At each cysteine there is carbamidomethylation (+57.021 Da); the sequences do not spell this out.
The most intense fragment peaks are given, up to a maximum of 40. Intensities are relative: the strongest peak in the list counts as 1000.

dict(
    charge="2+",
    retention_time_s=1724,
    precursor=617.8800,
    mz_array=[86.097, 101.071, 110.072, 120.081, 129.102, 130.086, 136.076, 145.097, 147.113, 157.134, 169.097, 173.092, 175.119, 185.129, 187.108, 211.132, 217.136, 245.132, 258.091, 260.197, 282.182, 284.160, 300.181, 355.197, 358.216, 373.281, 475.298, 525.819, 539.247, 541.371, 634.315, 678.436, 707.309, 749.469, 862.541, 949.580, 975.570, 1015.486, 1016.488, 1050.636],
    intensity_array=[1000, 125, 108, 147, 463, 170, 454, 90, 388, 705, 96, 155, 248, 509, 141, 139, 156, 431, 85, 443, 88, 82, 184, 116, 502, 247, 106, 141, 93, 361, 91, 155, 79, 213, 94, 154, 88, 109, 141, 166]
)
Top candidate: LATSLAHPAILK
Posterior probability: 0.99
Mods: none
Precursor mass error: +0.8 ppm
Bonds covered: 9 of 11
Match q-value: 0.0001
Protein: non-specific serine/threonine protein kinase (MXAN_1234, Q1DCY0)
Position in protein: 103-114
Taxon: Myxococcus xanthus
Observed mass: 1233.745 Da
Explained peaks:
86.10: imm(L/I)
110.07: imm(H)
129.10: y1-18
130.09: y1-17
145.10: internal-AT-28
147.11: y1
157.13: a2
169.10: internal-PA
173.09: internal-AT
185.13: b2
260.20: y2
282.18: internal-PAI
355.20: b4-18
373.28: y3
475.30: y9^2+
525.82: y10^2+
541.37: y5
678.44: y6
749.47: y7
862.54: y8
949.58: y9
975.57: b10
1050.64: y10

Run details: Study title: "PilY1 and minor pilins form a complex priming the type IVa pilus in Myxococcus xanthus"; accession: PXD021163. Biological source: Myxococcus xanthus DK 1622. Experimental condition: strain: DK1622 derivative. Digestion of the proteins employed trypsin. Data acquired on Q Exactive.